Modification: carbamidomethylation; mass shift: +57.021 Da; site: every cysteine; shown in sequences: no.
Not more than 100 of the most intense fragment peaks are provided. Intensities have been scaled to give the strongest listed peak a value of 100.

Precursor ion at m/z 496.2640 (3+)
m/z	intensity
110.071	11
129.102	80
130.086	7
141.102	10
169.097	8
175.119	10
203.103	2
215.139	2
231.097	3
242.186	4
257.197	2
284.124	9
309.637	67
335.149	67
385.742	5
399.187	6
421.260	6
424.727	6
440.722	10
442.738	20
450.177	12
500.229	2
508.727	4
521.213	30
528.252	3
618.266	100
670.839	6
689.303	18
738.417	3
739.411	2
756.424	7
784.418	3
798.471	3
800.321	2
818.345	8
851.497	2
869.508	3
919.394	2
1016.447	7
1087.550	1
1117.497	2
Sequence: LKKTPTEAPADCR
Estimated probability: 0.99
PTMs: only the fixed ones
Chemical formula: C62H107N19O21S
Monoisotopic mass: 1485.7610 Da
Error: +6.2 ppm
Share of listed intensity explained: 68%
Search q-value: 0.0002
From protein: E3 ubiquitin-protein ligase HUWE1 (HUWE1, Q7Z6Z7)
Position in protein: 8-20
Taxon: Homo sapiens
Precursor neutral mass: 1485.770 Da
Fragment matches: internal AP-CO = 141.102 | internal AP = 169.097 | y1 = 175.119 | internal TE-CO = 203.103 | internal TE = 231.097 | b2 = 242.186 | internal KK = 257.197 | internal PAD = 284.124 | y5²⁺ = 309.637 | y2 = 335.149 | internal PTEA = 399.187 | y3 = 450.177 | y9²⁺ = 508.727 | y4 = 521.213 | y5 = 618.266 | y6 = 689.303 | b7 = 798.471 | y7 = 818.345 | b8-H2O = 851.497 | b8 = 869.508 | y8 = 919.394 | y9 = 1016.447 | y10 = 1117.497

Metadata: The analysed material came from Homo sapiens. The digestion used trypsin. Fragmentation = HCD.